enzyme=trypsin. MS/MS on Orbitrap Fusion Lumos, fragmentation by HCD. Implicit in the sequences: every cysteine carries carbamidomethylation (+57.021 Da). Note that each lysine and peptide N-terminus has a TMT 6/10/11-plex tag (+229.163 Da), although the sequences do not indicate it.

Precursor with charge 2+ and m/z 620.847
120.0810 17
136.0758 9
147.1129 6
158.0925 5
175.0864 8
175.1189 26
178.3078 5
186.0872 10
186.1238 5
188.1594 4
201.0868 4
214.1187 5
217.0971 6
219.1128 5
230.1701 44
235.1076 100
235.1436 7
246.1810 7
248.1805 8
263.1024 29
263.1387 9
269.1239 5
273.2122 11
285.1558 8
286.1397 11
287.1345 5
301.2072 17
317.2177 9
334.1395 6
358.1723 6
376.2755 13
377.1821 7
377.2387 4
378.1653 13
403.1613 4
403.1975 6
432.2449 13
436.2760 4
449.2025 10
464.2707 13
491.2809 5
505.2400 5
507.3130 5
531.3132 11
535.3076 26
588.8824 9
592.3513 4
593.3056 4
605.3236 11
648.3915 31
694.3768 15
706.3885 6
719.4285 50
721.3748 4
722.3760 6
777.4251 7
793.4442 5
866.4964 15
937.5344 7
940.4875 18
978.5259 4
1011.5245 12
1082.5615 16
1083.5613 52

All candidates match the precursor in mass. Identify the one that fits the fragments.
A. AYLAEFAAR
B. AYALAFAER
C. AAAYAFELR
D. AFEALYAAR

B fits best. Matched ions (b and y): 7 for A, 12 for B, 3 for C and 3 for D.

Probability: 0.99
Fragment annotation:
b5: 719.4285
tag ion: 230.1701
b4: 648.3915
b3: 535.3076
y1: 175.1189
y8: 940.4875
b1: 301.2072
Imm-F: 120.0810
b6: 866.4964
b2: 464.2707
a1: 273.2122
Imm-Y: 136.0758
y7: 777.4251
b7: 937.5344
y6: 706.3885
y3-NH3: 358.1723
y1-NH3: 158.0925
y2-NH3: 287.1345
y4-NH3: 505.2400
a3: 507.3130
y5: 593.3056
a2: 436.2760